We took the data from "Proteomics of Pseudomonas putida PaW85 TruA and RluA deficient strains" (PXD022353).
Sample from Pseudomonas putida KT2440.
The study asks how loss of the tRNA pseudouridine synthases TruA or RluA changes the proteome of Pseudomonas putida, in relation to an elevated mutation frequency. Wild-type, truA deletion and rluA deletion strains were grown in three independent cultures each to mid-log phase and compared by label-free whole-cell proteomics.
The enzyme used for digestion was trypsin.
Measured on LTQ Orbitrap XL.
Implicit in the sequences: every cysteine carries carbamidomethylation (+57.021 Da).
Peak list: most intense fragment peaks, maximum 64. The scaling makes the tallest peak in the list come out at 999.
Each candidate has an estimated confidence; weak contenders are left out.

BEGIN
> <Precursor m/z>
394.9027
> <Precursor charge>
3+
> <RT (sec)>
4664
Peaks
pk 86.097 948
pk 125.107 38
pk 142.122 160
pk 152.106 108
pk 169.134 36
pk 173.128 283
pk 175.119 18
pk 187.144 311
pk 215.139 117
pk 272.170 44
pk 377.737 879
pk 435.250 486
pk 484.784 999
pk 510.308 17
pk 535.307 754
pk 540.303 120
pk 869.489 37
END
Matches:
1. LTVDGAVVRPR, 0.99
Modifications: none
Chemical formula: C51H91N17O15
Theoretical neutral mass: 1181.6881 Da
Intensity explained: 86%
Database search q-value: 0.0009
Protein match: Pseudouridine synthase (rluD, A0A140FVZ6)
Position in protein: 45-55
Residues whose order the peaks leave open: G5-R9
Ions assigned:
86.097	imm L/I
175.119	y1
187.144	a2
215.139	b2
272.170	y2
377.737	y7^2+
435.250	y8^2+
484.784	y9^2+
510.308	y4-17
535.307	y10^2+
869.489	y8